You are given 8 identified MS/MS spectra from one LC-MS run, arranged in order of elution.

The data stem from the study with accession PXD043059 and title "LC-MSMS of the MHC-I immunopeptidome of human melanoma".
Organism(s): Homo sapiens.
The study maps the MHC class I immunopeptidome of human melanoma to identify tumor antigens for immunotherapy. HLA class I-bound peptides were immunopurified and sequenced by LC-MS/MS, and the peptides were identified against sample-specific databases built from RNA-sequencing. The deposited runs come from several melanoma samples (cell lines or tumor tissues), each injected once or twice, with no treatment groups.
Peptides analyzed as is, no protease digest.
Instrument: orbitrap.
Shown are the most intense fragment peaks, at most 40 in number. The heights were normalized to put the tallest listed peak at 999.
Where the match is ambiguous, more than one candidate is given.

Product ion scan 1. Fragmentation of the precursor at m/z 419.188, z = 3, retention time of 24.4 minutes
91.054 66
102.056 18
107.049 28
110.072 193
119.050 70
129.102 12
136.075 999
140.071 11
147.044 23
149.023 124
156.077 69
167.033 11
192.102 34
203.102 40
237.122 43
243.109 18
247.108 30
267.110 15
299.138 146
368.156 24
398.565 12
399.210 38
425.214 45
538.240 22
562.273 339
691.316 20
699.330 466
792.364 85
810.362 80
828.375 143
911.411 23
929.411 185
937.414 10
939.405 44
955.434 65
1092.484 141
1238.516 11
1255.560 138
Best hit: YYTEHYRSH 99%
Explained peaks: 156.077 [y1], 243.109 [y2], 399.210 [y3], 562.273 [y4], 699.330 [y5], 828.375 [y6], 1092.484 [y8], 810.362 [y6-H2O], 911.411 [y7-H2O], 299.138 [a2], 267.110 [internal EH], 368.156 [internal TEH], 102.056 [imm E], 110.072 [imm H], 136.075 [imm Y]

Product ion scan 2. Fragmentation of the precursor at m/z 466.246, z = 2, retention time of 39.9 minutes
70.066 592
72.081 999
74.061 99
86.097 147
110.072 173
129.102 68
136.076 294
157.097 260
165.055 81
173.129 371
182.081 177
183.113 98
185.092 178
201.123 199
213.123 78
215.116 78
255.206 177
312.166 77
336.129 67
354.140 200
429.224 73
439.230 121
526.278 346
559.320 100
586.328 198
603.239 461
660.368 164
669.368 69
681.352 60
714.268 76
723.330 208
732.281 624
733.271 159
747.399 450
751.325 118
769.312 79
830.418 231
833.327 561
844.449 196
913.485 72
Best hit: SPSTSRPSL 99%
Explained peaks: 559.320 [y5], 660.368 [y6], 747.399 [y7], 844.449 [y8], 185.092 [b2], 201.123 [y2-H2O], 157.097 [a2], 70.066 [imm P], 74.061 [imm T], 86.097 [imm L/I]

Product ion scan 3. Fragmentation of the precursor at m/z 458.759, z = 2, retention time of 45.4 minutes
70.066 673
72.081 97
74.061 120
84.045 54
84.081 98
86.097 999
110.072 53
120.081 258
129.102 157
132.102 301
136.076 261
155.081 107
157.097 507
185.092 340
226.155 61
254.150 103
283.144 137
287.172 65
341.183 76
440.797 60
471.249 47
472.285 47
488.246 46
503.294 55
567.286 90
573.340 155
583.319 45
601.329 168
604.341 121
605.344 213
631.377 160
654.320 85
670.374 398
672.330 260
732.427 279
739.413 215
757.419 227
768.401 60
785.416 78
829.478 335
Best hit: SPTGKSNIL 99%
Explained peaks: 132.102 [y1], 631.377 [y6], 732.427 [y7], 829.478 [y8], 185.092 [b2], 672.330 [b7], 785.416 [b8], 654.320 [b7-H2O], 157.097 [a2], 757.419 [a8], 287.172 [internal TGK], 70.066 [imm P], 74.061 [imm T], 84.081 [imm K-NH3], 86.097 [imm L/I]

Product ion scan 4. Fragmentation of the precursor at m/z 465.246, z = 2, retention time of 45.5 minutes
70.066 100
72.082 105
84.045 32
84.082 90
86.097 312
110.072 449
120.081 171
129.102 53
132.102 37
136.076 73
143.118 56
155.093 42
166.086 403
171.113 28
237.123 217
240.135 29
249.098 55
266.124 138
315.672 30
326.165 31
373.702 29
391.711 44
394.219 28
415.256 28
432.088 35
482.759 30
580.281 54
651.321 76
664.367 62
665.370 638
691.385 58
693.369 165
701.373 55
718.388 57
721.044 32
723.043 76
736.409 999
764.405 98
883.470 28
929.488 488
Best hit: HQKEGIAF 99%
Explained peaks: 166.086 [y1], 237.123 [y2], 664.367 [y6], 266.124 [b2], 394.219 [b3], 580.281 [b5], 693.369 [b6], 764.405 [b7], 249.098 [b2-NH3], 373.702 [b7-H2O²⁺], 665.370 [a6], 736.409 [a7], 929.488 [precursor], 84.045 [imm E-H2O], 84.082 [imm K-NH3], 86.097 [imm L/I], 110.072 [imm H], 120.081 [imm F]

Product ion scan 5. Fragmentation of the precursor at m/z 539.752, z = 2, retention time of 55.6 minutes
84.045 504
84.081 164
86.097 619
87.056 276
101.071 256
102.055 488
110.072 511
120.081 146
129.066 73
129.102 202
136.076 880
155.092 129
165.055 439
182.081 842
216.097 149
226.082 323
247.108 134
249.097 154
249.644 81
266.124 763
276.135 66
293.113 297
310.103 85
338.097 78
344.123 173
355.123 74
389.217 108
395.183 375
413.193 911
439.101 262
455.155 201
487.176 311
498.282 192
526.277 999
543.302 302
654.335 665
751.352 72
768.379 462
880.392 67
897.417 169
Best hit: HQFLQNEY 99%
Explained peaks: 182.081 [y1], 266.124 [b2], 413.193 [b3], 526.277 [b4], 654.335 [b5], 768.379 [b6], 897.417 [b7], 293.113 [y2-H2O], 249.097 [b2-NH3], 395.183 [b3-H2O], 751.352 [b6-NH3], 880.392 [b7-NH3], 498.282 [a4], 276.135 [internal QF], 389.217 [internal QFL], 84.045 [imm E-H2O], 86.097 [imm L/I], 87.056 [imm N], 101.071 [imm Q], 102.055 [imm E], 110.072 [imm H], 120.081 [imm F], 136.076 [imm Y]

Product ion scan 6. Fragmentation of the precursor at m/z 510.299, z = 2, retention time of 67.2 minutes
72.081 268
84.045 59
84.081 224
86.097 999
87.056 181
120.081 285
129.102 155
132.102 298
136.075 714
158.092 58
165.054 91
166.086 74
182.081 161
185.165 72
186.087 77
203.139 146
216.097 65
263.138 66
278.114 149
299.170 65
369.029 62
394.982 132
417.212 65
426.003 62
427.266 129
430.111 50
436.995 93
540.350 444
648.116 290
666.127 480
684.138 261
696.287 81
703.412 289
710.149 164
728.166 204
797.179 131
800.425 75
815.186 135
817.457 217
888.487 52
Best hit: KQAVLYNAL 99%
Explained peaks: 132.102 [y1], 203.139 [y2], 427.266 [b4], 540.350 [b5], 703.412 [b6], 817.457 [b7], 888.487 [b8], 299.170 [y3-H2O], 800.425 [b7-NH3], 158.092 [internal NA-CO], 186.087 [internal NA], 278.114 [internal YN], 72.081 [imm V], 84.045 [imm Q-NH3], 84.081 [imm K-NH3], 86.097 [imm L/I], 87.056 [imm N], 136.075 [imm Y]

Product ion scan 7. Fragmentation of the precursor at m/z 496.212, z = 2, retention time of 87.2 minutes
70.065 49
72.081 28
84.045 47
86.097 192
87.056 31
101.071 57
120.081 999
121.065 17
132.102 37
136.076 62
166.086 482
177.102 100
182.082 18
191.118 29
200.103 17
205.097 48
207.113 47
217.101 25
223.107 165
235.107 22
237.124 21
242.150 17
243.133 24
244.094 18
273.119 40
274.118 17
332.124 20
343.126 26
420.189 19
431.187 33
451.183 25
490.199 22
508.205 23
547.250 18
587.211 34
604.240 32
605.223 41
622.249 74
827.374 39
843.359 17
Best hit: FSDTGNFGF 99%
Explained peaks: 166.086 [y1], 223.107 [y2], 235.107 [b2], 451.183 [b4], 508.205 [b5], 622.249 [b6], 205.097 [y2-H2O], 332.124 [b3-H2O], 604.240 [b6-H2O], 605.223 [b6-NH3], 207.113 [a2], 273.119 [internal TGN], 420.189 [internal TGNF], 87.056 [imm N], 120.081 [imm F]

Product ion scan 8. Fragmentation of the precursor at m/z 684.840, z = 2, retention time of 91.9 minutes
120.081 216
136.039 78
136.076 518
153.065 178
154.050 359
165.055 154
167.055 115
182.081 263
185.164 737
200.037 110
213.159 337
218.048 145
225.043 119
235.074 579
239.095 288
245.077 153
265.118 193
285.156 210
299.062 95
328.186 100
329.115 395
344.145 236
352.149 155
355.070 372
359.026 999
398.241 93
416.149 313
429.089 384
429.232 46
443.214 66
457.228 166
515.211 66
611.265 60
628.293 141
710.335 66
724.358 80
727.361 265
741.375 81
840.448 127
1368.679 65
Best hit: IVDEVNGLISM(ox)Y 99%
Explained peaks: 182.081 [y1], 329.115 [y2], 416.149 [y3], 213.159 [b2], 328.186 [b3], 457.228 [b4], 727.361 [b7], 840.448 [b8], 265.118 [y2-CH4SO], 352.149 [y3-CH4SO], 710.335 [b7-NH3], 185.164 [a2], 429.232 [a4], 1368.679 [precursor], 285.156 [internal NGL], 344.145 [internal VDE], 398.241 [internal NGLI], 443.214 [internal VDEV], 136.076 [imm Y]